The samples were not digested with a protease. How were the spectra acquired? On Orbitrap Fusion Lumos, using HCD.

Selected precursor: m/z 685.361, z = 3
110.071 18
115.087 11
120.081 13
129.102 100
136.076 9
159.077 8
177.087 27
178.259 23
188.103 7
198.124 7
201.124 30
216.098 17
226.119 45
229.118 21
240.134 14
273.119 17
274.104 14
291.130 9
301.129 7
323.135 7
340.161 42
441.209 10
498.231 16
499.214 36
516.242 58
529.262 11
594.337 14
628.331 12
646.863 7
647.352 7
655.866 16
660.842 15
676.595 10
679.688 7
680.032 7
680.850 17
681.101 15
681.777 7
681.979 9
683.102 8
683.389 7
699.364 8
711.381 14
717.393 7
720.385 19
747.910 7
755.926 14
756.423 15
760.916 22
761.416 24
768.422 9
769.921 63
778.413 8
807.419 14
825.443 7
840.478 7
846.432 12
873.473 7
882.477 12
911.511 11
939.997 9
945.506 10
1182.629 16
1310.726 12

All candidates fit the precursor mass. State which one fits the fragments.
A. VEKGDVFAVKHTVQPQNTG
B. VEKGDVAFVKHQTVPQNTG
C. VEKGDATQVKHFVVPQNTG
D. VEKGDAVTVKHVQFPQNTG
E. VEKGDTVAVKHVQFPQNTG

Candidate B.

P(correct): 99%
Marked peaks: 110.071 (imm. H); 120.081 (imm. F); 159.077 (y2-H2O); 177.087 (y2); 188.103 (int. NT-CO); 198.124 (int. PQ-CO); 201.124 (a2); 216.098 (int. NT); 226.119 (int. PQ); 229.118 (b2); 273.119 (y3-H2O); 274.104 (y3-NH3); 291.130 (y3); 340.161 (int. PQN); 441.209 (int. PQNT); 498.231 (y5-H2O); 499.214 (y5-NH3); 516.242 (y5); 529.262 (b5); 628.331 (b6); 679.688 (precursor-NH3+++); 699.364 (b7); 711.381 (b13-H2O++); 720.385 (b13++); 760.916 (b14-H2O++); 761.416 (b14-H2O++ iso1); 769.921 (b14++); 846.432 (b8); 873.473 (b16-H2O++); 882.477 (b16++); 945.506 (b9)